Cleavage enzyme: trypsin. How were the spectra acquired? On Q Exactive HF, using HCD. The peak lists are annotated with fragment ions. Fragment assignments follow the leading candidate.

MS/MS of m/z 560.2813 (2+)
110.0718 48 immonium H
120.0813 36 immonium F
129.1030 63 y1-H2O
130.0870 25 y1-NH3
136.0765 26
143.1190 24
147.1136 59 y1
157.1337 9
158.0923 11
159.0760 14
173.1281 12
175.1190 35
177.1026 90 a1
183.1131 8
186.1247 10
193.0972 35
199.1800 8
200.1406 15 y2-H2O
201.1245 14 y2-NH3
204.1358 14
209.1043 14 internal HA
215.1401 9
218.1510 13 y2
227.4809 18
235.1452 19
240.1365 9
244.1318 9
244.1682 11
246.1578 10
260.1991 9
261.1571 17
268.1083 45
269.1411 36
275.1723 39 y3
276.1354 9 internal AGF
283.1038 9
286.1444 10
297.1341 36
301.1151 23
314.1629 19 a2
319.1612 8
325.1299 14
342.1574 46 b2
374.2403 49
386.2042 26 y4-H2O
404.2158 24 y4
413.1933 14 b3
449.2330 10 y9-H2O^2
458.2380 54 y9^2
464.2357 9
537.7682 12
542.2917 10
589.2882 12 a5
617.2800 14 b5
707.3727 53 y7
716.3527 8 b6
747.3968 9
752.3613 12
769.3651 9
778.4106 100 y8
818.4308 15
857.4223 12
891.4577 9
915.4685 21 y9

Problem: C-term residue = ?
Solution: K, that is, lysine.

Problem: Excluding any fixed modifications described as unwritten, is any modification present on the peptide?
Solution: Yes, it is modified: carbamidomethylation on the N-terminus.

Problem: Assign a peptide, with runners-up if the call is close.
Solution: [Carbamidomethyl]-FHAGFVEGAK (90%)

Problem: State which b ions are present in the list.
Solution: b2, b3, b5 and b6.

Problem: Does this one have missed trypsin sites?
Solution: Zero.

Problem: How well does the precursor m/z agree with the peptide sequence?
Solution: The mass error is -2.5 ppm, as the calculated m/z is 560.2827.